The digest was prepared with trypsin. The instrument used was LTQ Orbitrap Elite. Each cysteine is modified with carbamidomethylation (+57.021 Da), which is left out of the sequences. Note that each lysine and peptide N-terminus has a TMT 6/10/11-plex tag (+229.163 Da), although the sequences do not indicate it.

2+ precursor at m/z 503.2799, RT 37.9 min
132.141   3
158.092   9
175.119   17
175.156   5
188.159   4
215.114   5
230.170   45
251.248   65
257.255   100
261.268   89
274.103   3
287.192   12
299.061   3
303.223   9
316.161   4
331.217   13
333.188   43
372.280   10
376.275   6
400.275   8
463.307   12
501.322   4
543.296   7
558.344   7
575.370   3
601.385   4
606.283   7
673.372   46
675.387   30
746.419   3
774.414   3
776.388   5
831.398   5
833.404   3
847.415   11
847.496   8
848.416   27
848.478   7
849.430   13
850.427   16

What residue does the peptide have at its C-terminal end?
Arginine, R.

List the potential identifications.
GITGDTGR
Assignment confidence: 99%

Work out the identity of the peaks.
158.092	y1-NH3
175.119	y1
215.114	y2-NH3
230.170	intact tag
274.103	TGD internal
287.192	b1
316.161	y3-NH3
333.188	y3
372.280	a2
400.275	b2
501.322	b3
558.344	b4
606.283	y6
673.372	b5
746.419	a6
774.414	b6

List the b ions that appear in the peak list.
b1, b2, b3, b4, b5 and b6.

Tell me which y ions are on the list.
y1, y3 and y6.

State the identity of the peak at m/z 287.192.
You are looking at b1 at m/z 287.192, which corresponds to the first residue (G), charge 1+.

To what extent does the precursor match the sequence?
m/z (calc) = 503.2800; error = -0.1 ppm.